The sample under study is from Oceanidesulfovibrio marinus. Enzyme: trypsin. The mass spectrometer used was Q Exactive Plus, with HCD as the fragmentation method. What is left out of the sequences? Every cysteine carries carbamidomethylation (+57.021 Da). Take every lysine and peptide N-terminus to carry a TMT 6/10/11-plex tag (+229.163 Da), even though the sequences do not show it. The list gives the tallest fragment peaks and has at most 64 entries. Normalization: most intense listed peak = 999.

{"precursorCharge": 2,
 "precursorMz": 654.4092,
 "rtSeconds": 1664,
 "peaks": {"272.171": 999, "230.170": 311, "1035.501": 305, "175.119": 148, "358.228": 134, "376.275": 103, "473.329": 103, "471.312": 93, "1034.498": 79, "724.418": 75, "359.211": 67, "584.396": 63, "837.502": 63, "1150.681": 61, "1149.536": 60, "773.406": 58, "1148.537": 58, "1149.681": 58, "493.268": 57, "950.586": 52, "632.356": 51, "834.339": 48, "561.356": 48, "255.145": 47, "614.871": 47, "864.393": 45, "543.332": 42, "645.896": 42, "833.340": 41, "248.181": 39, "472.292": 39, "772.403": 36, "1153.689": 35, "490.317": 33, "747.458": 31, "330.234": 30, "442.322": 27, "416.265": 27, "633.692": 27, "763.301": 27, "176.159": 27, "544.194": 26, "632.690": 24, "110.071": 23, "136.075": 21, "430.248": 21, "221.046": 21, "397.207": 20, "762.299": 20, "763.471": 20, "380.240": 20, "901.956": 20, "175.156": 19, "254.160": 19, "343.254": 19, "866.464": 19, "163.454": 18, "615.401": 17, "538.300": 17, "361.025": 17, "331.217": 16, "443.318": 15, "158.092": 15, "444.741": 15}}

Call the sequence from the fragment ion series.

The precursor at m/z 654.4092 with charge 2+ has a neutral mass of 1306.804 Da.

y series, C-terminal residue first, counted from water plus a proton (19.018):
y1 376.275: +357.257 = K(+229.16)
y2 490.317: +114.042 = N
y3 561.356: +71.039 = A
y4 724.418: +163.062 = Y
y5 837.502: +113.084 = L/I
y6 950.586: +113.084 = L/I
From the last y ion to the whole peptide (MH+): 357.23 = Q with the terminal +229.16

With a proton (1.007) as the starting point, the b ladder from the N-terminus reads:
b1 358.228: +357.221 = Q with the terminal +229.16
b2 471.312: +113.084 = L/I
b3 584.396: +113.084 = L/I
b4 747.458: +163.062 = Y
Last b -> MH+ - H2O (whole peptide): 542.34 = a gap (residues unknown)

Assigned peptide QIIYANK, theoretical mass 1306.801 Da. Telling L from I takes more than these masses.

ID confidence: near certain
Peak labels: {"230.170": "whole tag", "358.228": "b1", "376.275": "y1", "471.312": "b2", "724.418": "y4", "584.396": "b3", "837.502": "y5", "950.586": "y6", "561.356": "y3", "645.896": "precursor-NH3(2+)", "490.317": "y2", "747.458": "b4", "330.234": "a1", "136.075": "immonium Y", "443.318": "a2"}